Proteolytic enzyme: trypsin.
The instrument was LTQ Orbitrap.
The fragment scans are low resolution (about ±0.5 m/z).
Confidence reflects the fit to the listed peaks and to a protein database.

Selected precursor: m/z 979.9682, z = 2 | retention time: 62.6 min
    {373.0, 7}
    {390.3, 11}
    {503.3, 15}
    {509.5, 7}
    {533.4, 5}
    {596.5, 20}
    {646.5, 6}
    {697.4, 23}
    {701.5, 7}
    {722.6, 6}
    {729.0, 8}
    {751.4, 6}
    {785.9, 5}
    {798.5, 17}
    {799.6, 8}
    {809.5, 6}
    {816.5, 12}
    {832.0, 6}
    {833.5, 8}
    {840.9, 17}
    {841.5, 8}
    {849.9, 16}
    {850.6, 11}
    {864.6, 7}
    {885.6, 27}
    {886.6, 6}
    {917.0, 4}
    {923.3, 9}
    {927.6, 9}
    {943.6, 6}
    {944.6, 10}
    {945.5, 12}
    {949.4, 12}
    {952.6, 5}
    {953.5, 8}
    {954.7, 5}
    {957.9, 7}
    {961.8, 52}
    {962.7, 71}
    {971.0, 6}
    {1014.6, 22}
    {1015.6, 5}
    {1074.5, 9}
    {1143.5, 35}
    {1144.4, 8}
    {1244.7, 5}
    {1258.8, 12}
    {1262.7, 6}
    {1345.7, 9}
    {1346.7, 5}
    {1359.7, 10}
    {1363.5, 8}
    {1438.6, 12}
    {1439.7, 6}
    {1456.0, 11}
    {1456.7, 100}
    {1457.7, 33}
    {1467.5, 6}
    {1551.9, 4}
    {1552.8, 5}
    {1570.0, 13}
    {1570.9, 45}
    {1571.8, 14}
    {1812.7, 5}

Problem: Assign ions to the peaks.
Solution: 509.5 (y4+), 596.5 (y5+), 697.4 (y6+), 885.6 (y8+), 1014.6 (y9+), 1143.5 (y10+), 1258.8 (y11+), 1359.7 (y12+), 1456.7 (y13+), 729.0 (y13++), 1570.9 (y14+), 785.9 (y14++), 849.9 (y15++), 503.3 (b4+), 701.5 (b6+), 816.5 (b7+), 945.5 (b8+), 1074.5 (b9+), 1262.7 (b11+), 1363.5 (b12+), 1438.6 (y13-H2O+), 1552.8 (y14-H2O+), 840.9 (y15-H2O++), 927.6 (b8-H2O+), 1244.7 (b11-H2O+), 1345.7 (b12-H2O+), 798.5 (y7+ or b7-H2O+), 971.0 (p-H2O++), 886.6 (y8+ iso1), 1015.6 (y9+ iso1), 1457.7 (y13+ iso1), 1571.8 (y14+ iso1)

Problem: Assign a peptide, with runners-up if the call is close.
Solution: {"IFQNPTDEESTTSLNEK[+6.0201]": "secure, 99%"}

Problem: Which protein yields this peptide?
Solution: Altered inheritance of mitochondria protein 21 (AIM21, P40563), residues 272 to 288.

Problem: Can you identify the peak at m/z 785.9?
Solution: The ion observed at m/z 785.9 is y14++. It represents the last 14 residues (NPTDEESTTSLNEK), charge 2+.

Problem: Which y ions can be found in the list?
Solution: y4, y5, y6, y8, y9, y10, y11, y12, y13, y14 and y15.

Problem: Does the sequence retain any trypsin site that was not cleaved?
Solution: There are none.